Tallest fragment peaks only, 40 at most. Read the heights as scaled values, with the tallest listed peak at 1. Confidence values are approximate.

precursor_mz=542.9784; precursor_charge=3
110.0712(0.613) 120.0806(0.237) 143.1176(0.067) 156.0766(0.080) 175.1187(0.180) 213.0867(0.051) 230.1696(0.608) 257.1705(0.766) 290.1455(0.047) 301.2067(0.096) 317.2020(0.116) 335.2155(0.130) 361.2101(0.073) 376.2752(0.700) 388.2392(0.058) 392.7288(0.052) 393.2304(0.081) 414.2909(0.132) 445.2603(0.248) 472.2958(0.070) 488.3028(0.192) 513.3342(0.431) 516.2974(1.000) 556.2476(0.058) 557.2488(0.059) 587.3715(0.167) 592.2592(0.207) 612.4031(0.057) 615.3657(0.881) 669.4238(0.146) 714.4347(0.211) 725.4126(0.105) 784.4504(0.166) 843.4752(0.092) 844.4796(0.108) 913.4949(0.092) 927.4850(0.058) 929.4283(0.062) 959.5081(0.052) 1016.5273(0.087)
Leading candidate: [TMT6plex]-SAGAVVEN[Deamidated]GVHK[TMT6plex]
Probability: 0.99
Could also be: nothing close
Elemental formula: C65[13C]8H121N17[15N]2O22
Monoisotopic mass: 1625.9143 Da
Precursor error: -0.5 ppm
Explained intensity: 78%
Bonds covered: 11 of 11
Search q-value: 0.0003
Measured neutral mass: 1625.913 Da
Stretches of unproven order: none
Peak annotations:
- b4, 516.2974
- b5, 615.3657
- y2 2+, 257.1705
- y1, 376.2752
- H immonium, 110.0712
- tag ion, 230.1696
- y2, 513.3342
- b3, 445.2603
- b6, 714.4347
- a4, 488.3028
- a5, 587.3715
- y5, 784.4504
- y4, 669.4238
- y4 2+, 335.2155
- b1, 317.2020
- b7, 843.4752
- y6, 913.4949
- b2, 388.2392
- y3, 612.4031
- y5 2+, 392.7288

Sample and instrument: The material is from Drosophila melanogaster. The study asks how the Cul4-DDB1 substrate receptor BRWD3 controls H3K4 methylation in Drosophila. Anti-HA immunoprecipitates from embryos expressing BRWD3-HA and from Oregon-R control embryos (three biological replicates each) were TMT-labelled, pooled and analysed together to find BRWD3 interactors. Recorded for this sample: material: embryos; time: 18-24 h after egg laying; extract: anti-HA immunoprecipitation; mixed conditions: BRWD3-HA IP and Oregon-R control IP, 3 replicates each. Protein digestion was performed with trypsin. The measurements used Orbitrap Fusion as the mass spectrometer and HCD for fragmentation.